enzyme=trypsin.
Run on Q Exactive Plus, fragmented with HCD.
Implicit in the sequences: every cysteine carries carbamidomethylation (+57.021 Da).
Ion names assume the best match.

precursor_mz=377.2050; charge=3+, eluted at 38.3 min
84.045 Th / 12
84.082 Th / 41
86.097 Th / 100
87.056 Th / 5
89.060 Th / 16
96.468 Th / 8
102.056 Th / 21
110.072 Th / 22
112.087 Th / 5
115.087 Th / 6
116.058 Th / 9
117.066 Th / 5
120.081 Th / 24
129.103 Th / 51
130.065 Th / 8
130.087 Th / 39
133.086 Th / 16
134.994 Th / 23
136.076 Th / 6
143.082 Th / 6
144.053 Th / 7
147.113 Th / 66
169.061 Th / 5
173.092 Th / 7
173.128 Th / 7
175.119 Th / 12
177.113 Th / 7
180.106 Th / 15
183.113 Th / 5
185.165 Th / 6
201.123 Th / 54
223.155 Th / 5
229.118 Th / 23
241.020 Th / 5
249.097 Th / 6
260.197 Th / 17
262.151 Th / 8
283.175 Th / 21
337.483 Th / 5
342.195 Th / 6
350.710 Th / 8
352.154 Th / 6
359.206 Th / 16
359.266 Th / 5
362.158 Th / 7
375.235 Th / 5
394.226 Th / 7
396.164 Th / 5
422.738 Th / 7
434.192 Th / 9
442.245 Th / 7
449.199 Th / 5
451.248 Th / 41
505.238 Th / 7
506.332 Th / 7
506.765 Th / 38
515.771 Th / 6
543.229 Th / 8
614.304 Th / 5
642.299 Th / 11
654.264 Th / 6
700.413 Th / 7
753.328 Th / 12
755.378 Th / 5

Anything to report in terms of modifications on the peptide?
No, none.

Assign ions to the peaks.
147.113 = y1 +K, 260.197 = y2 +I, 359.266 = y3 +V, 506.332 = y4 +F, 700.413 = y6 +GH, 350.710 = y6^2+, 394.226 = y7^2+ +S, 422.738 = y8^2+ +G, 451.248 = y9^2+ +G, 515.771 = y10^2+ +E, 229.118 = b2 +VE, 129.103 = y1-H2O, 130.087 = y1-NH3, 342.195 = y6-NH3^2+, 442.245 = y9-H2O^2+, 506.765 = y10-H2O^2+, 753.328 = b8-H2O, 201.123 = a2, 84.045 = immonium E-H2O, 84.082 = immonium K-NH3, 86.097 = immonium L/I, 102.056 = immonium E, 110.072 = immonium H, 120.081 = immonium F

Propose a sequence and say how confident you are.
VEGGSGHFVIK (prob. 99%)

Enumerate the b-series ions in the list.
b2.